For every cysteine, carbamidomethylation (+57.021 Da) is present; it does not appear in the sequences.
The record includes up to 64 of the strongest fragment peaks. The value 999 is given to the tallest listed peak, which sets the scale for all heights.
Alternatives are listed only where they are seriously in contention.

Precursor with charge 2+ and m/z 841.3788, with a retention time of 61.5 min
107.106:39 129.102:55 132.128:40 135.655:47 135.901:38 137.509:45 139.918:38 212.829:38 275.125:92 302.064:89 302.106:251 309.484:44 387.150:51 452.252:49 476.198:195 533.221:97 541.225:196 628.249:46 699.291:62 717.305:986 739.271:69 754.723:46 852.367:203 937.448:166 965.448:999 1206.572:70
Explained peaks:
476.198 → y5
533.221 → y6 +G
717.305 → y8 +PS
275.125 → b2 +HH
739.271 → b6
852.367 → b7 +L
965.448 → b8 +L
699.291 → y8-H2O
937.448 → a8
387.150 → int. PSDS
541.225 → int. PSGPSD
Ranking:
* HHDGYELLPSGPSDSA - good
PTMs: none
Elemental formula: C72H104N20O27
Calculated monoisotopic mass: 1680.7380 Da
Mass error: +3.0 ppm
Intensity explained: 77%
Cleavages seen: 6 of 15
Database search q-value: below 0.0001

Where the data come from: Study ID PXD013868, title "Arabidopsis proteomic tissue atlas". The biological material was derived from Arabidopsis thaliana. Experimental condition: strain: Columbia-0; genotype: wild type. Protein digestion was performed with trypsin. The spectra come from Q Exactive HF, and fragmentation was by HCD.